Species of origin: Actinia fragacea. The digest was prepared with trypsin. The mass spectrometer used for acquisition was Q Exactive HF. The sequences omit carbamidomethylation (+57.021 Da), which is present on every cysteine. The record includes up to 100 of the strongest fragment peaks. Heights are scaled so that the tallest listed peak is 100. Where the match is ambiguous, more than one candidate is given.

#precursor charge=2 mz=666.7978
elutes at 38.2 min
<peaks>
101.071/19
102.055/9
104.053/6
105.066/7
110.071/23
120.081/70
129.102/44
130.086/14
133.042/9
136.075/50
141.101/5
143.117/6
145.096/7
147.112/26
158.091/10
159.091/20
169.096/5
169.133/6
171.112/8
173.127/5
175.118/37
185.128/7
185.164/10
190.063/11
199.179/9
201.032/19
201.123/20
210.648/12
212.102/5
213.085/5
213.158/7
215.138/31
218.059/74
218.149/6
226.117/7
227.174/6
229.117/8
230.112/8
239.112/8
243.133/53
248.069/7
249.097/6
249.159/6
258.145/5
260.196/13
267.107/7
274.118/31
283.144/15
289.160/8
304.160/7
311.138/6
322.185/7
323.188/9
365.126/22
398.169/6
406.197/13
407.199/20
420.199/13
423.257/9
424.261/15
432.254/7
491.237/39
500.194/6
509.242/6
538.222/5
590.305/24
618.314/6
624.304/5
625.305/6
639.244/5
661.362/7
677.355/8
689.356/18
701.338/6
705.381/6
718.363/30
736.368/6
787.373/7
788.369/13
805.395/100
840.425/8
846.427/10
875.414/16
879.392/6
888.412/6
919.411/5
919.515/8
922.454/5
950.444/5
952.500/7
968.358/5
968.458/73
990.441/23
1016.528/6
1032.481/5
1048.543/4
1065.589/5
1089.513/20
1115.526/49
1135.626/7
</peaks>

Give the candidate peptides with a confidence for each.
GCFYSQVAMNR
How sure: firm, 99%

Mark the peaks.
ion	m/z
immonium Q	101.071
immonium M	104.053
immonium F	120.081
immonium C(cam)	133.042
immonium Y	136.075
int(VA-CO)	143.117
y1-NH3+	158.091
int(VA)	171.112
y1+	175.118
a2+	190.063
b2+	218.059
int(FY-CO)	283.144
y2+	289.160
int(FY)	311.138
b3+	365.126
int(FYS)	398.169
y3+	420.199
y4+	491.237
y5+	590.305
y6-NH3+	701.338
y6+	718.363
y7-NH3+	788.369
y7+	805.395
y8-H2O+	950.444
y8+	968.458
y9+	1115.526

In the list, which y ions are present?
y1, y2, y3, y4, y5, y6, y7, y8 and y9.

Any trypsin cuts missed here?
Zero.

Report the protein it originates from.
Enoyl-CoA hydratase domain-containing protein 3, mitochondrial (LOC116288256, A0A6P8H669, Actinia tenebrosa), residues 241 to 251.